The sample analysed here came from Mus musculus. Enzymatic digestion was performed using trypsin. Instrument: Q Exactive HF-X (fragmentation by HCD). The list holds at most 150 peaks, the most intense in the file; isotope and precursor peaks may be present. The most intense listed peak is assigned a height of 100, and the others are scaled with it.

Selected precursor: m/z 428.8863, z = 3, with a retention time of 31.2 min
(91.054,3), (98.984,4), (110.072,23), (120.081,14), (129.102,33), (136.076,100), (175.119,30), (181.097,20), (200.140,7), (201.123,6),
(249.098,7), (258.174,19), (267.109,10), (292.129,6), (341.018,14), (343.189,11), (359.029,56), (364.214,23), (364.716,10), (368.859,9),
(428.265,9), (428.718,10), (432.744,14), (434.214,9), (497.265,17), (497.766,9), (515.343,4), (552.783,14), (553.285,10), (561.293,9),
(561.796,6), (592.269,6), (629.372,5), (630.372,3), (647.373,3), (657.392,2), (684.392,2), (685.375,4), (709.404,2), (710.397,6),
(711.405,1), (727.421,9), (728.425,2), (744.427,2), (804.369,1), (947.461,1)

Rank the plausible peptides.
YQEHPDLARR
Match confidence: 0.99

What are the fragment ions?
110.072 (H immonium), 136.076 (Y immonium), 175.119 (y1), 249.098 (int. EH-18), 258.174 (y4^2+), 267.109 (int. EH), 292.129 (b2), 364.214 (y6^2+), 364.716 (y6^2+ 13C), 432.744 (y7^2+), 497.265 (y8^2+), 497.766 (y8^2+ 13C), 515.343 (y4), 552.783 (y9-17^2+), 553.285 (y9-17^2+ 13C), 561.293 (y9^2+), 561.796 (y9^2+ 13C), 709.404 (y6-18), 710.397 (y6-17), 711.405 (y6-17 13C), 727.421 (y6), 728.425 (y6 13C)

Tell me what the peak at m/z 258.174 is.
It is y4^2+ at m/z 258.174: the last 4 residues (LARR), charge 2+.